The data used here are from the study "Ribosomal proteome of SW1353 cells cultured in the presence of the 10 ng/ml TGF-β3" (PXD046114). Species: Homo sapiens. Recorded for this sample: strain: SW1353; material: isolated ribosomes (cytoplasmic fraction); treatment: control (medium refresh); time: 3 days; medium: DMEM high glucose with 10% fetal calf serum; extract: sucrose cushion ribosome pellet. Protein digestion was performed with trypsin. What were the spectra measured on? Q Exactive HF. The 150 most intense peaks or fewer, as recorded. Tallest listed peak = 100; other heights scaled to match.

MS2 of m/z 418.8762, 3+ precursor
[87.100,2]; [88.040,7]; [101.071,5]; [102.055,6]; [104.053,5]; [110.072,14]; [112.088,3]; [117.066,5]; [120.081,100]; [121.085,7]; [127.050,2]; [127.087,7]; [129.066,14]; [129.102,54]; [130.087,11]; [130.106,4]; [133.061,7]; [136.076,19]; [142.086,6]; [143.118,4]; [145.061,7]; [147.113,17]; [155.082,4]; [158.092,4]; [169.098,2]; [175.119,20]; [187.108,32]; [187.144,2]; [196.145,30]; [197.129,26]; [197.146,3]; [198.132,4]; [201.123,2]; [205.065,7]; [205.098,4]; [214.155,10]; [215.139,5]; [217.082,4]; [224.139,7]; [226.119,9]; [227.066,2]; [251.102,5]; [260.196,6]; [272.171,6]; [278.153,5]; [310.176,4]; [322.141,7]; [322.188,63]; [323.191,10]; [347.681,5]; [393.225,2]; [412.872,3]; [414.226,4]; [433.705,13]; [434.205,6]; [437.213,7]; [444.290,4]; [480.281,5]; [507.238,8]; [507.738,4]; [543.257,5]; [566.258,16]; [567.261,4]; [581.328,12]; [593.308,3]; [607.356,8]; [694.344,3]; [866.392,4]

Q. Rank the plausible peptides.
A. QIFGDKEDFR, 99%

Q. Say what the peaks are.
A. 175.119 -> y1; 322.188 -> y2; 437.213 -> y3; 566.258 -> y4; 694.344 -> y5; 347.681 -> y5++; 866.392 -> y7; 433.705 -> y7++; 507.238 -> y8++; 158.092 -> y1-NH3; 224.139 -> b2-H2O; 543.257 -> b5-H2O; 101.071 -> a1; 214.155 -> a2; 412.872 -> parent-H2O+++; 205.098 -> FG internal; 88.040 -> imm(D); 102.055 -> imm(E); 112.088 -> imm(R-NH3); 120.081 -> imm(F); 121.085 -> imm(F) M+1; 323.191 -> y2 M+1; 434.205 -> y7++ M+1; 507.738 -> y8++ M+1; 567.261 -> y4 M+1

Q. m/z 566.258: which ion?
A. m/z 566.258 is due to y4, that is, the last 4 residues (EDFR), charge 1+.